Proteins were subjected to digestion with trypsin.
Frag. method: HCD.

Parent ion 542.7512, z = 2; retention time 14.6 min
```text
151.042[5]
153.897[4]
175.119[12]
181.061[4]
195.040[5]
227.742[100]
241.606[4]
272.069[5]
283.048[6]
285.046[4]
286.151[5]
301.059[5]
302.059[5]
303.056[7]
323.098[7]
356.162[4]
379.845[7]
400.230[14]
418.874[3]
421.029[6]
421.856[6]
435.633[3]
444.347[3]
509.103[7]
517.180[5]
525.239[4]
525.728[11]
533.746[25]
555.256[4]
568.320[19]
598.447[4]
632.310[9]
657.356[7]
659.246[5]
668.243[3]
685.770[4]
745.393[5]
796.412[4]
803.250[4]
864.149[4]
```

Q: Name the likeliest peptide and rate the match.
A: QC[Carbamidomethyl]NNPAPQR
Estimated confidence: 0.99

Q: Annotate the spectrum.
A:
m/z 175.119: y1
m/z 272.069: b2-NH3
m/z 286.151: y2-NH3
m/z 400.230: y3
m/z 517.180: b4
m/z 533.746: p-H2O++
m/z 568.320: y5
m/z 668.243: b6-NH3
m/z 796.412: y7